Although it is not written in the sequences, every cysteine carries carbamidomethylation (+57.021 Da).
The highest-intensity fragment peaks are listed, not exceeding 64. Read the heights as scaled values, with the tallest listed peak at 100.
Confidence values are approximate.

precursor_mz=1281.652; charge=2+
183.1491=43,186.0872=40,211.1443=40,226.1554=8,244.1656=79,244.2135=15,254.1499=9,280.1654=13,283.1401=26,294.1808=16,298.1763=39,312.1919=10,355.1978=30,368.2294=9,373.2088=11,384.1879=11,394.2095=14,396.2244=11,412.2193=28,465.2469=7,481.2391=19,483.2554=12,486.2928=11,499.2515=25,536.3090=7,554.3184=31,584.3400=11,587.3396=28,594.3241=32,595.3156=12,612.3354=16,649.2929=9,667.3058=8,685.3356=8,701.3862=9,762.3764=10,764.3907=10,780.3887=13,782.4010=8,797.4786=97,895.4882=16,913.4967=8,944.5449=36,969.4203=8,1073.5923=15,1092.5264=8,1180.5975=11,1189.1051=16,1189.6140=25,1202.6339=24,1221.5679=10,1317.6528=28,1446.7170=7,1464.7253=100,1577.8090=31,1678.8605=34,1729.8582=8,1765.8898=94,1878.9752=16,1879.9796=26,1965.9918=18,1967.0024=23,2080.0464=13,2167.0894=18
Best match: GQPLSNSISTIFDEEFPLTLEPK (prob. 0.99)
PTMs: none | Elemental formula: C116H180N26O39 | Theoretical neutral mass: 2561.2901 Da | Backbone bonds with an ion: 19 of 22 | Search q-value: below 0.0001 | Protein: Protein kinase, putative (EHI_103810, C4LVM3) | Observed mass: 2561.289 Da | Residues the ladder does not order: G1-Q2, P17-L18, P22-K23
Peak annotations:
| m/z | ion |
|---|---|
| 244.17 | y2 |
| 373.21 | y3 |
| 486.29 | y4 |
| 587.34 | y5 |
| 797.48 | y7 |
| 944.54 | y8 |
| 1073.59 | y9 |
| 1202.63 | y10 |
| 1317.65 | y11 |
| 1464.73 | y12 |
| 1577.81 | y13 |
| 1678.86 | y14 |
| 1765.89 | y15 |
| 1878.98 | y16 |
| 1965.99 | y17 |
| 2080.05 | y18 |
| 2167.09 | y19 |
| 1189.11 | y21^2 |
| 186.09 | b2 |
| 283.14 | b3 |
| 396.22 | b4 |
| 483.26 | b5 |
| 226.16 | y2-18 |
| 355.20 | y3-18 |
| 1446.72 | y12-18 |
| 1180.60 | y21-17^2 |
| 465.25 | b5-18 |
| 667.31 | b7-17 |
| 780.39 | b8-17 |
| 368.23 | a4 |
| 183.15 | internal PL-28 |
| 211.14 | internal PL |
| 280.17 | internal PLS-18 |
| 294.18 | internal PLT-18 |
| 298.18 | internal PLS |
| 312.19 | internal PLT |
| 412.22 | internal PLSN |
| 499.25 | internal PLSNS |
| 554.32 | internal PLTLE |
| 612.34 | internal PLSNSI |
| 1189.61 | y21^2 isotope |
| 1879.98 | y16 isotope |
| 1967.00 | y17 isotope |

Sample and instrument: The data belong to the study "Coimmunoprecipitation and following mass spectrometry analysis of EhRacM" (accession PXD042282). Species of origin: Entamoeba histolytica HM-1:IMSS. Recorded for this sample: strain: HM-1:IMSS; material: trophozoites; genotype: empty vector (pEhEx-HA mock); treatment: DSP crosslinking; medium: BIS medium; extract: anti-HA co-immunoprecipitation eluate. Enzymatic digestion was performed using trypsin. The mass spectrometer used for acquisition was Orbitrap Fusion Lumos.